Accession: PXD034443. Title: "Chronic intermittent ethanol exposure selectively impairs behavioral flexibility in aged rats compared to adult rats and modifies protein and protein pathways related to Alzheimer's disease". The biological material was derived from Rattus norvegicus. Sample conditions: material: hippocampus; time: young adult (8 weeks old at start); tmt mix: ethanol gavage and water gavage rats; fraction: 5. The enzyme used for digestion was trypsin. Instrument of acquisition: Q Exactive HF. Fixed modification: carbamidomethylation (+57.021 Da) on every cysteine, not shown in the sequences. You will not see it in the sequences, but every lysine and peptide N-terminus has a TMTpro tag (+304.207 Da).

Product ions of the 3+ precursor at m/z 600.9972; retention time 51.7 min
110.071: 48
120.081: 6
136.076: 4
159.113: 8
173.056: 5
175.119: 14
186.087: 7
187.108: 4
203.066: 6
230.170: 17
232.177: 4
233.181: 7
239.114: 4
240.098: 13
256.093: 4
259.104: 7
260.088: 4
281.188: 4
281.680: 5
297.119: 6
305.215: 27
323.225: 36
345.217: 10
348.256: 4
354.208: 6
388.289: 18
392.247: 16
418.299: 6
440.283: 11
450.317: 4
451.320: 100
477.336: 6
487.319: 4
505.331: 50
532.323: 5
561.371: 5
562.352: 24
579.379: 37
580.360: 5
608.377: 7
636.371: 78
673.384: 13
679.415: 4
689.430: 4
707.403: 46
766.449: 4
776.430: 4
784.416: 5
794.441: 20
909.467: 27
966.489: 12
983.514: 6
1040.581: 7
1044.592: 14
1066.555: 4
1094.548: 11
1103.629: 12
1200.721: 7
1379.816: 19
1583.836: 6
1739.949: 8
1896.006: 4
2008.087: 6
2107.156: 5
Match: SLMASDGQQQK
Posterior probability: 0.99
Other contenders: nothing close
Formula: C63[13C]14H131N17[15N]4O25S; Calculated mass: 1799.9697 Da; Mass error: +0.1 ppm; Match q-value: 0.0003; Protein match: Similar to Sspn protein (Predicted) (Sspn, A6IN14); Measured neutral mass: 1799.970 Da; Order not shown by the fragments: none
Fragment assignments: internal DG (173.056); internal GQ (186.087); internal SD (203.066); internal SDG (260.088); y2-NH3++ (281.680); tag ion (305.215); b1 (392.247); y1 (451.320); a2 (477.336); b2-H2O (487.319); b2 (505.331); y2-H2O (561.371); y2-NH3 (562.352); y2 (579.379); a3 (608.377); b3 (636.371); a4 (679.415); y3-H2O (689.430); b4 (707.403); a5 (766.449); b5-H2O (776.430); b5 (794.441); b6 (909.467); b7 (966.489); a8 (1066.555); b8 (1094.548)